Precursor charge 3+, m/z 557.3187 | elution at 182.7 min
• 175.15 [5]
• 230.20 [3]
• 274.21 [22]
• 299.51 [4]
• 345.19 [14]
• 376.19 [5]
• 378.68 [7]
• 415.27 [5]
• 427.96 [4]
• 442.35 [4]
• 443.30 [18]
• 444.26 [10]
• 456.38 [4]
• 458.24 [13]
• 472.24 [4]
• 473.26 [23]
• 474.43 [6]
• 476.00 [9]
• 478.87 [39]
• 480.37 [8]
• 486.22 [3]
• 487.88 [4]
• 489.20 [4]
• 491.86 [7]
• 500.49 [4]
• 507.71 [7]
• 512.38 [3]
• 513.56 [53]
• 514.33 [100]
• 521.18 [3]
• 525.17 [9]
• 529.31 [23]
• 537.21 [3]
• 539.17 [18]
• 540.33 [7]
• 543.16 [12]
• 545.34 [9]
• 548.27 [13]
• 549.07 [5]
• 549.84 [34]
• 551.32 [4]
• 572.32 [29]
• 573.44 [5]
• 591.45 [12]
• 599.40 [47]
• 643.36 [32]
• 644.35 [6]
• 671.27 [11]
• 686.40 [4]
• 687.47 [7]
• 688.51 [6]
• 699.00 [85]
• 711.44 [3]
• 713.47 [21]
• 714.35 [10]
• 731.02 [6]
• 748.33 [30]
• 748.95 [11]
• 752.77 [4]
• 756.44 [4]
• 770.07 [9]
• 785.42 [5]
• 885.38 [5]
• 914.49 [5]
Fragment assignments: 175.15 y1 +R, 274.21 y2 +V, 345.19 y3 +A, 473.26 y4 +Q, 572.32 y5 +V, 785.42 y8 +AAA, 914.49 y9 +E, 458.24 y9^2+, 756.44 b5, 885.38 b6 +E, 443.30 b6^2+, 478.87 b7^2+ +A, 549.84 b9^2+ +AA, 599.40 b10^2+ +V, 699.00 b12^2+ +QA, 748.33 b13^2+ +V, 514.33 y10^2+ or b8^2+, 643.36 y6 or b4, 474.43 y4 13C, 573.44 y5 13C
Top candidate: [TMT6plex]-LANDIEAAAVQAVR [secure, 99%]
Modified residues: a TMT 6/10/11-plex tag on the N-terminus | Chemical formula: C69[13C]4H125N20[15N]O23 | Matched intensity: 59% | Cleavages seen: 8 of 13 | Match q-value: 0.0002 | Source protein: GDH/6PGL endoplasmic bifunctional protein (H6pd, A6IUC4) | Residues: 573-586 | Organism: Rattus norvegicus | Observed mass: 1668.934 Da

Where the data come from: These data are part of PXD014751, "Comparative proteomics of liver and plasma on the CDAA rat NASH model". In terms of species, the sample is from Rattus norvegicus. Recorded for this sample: strain: Han Wistar (RjHan:WI); time: 12 weeks on diet; diet: CDAA and CSAA animals mixed in one TMT plex. The digest was prepared with trypsin. Spectra were recorded on Orbitrap Fusion Lumos using CID fragmentation. The fragment scans are low resolution (about ±0.5 m/z).